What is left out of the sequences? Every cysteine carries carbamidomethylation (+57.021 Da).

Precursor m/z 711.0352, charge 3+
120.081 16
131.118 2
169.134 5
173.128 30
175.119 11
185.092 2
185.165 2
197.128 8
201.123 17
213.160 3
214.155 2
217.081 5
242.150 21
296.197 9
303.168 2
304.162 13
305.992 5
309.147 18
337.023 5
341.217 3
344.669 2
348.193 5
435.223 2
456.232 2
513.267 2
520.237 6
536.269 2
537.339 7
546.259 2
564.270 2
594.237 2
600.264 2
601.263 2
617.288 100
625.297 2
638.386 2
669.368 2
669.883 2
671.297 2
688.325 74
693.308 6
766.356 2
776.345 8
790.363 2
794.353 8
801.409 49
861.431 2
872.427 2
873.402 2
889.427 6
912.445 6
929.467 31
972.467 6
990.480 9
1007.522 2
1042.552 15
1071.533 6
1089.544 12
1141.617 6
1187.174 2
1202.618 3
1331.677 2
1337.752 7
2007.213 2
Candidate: SLFSEETPVVLQLAPSEER
ID confidence: confident, 99%
Next best: none in contention
Modifications: none; Molecular formula: C94H151N23O33; Calculated mass: 2130.0845 Da; Backbone bonds with an ion: 15 of 18; Taxon: Homo sapiens
Assignments: 120.081 Imm-F, 169.134 internal-PV-CO, 173.128 a2, 175.119 y1, 185.092 internal-PS, 185.165 internal-VL-CO, 197.128 internal-PV, 201.123 b2, 213.160 internal-VL, 214.155 internal-LQ-CO, 217.081 internal-SE, 242.150 internal-LQ, 296.197 internal-PVV, 304.162 y2, 309.147 y5++, 341.217 internal-VLQ, 344.669 y6++, 348.193 b3, 435.223 b4, 456.232 y8-H2O++, 513.267 y9-NH3++, 520.237 y4, 536.269 a5, 537.339 internal-PVVLQ, 546.259 b5-H2O, 564.270 b5, 600.264 y5-NH3, 617.288 y5, 669.368 y12++, 671.297 y6-NH3, 688.325 y6, 693.308 b6, 766.356 a7, 776.345 b7-H2O, 794.353 b7, 801.409 y7, 873.402 b8-H2O, 912.445 y8-NH3, 929.467 y8, 972.467 b9-H2O, 990.480 b9, 1042.552 y9, 1071.533 b10-H2O, 1089.544 b10, 1141.617 y10, 1202.618 b11, 1337.752 y12

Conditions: The specimen is from Homo sapiens. Fragmented using HCD.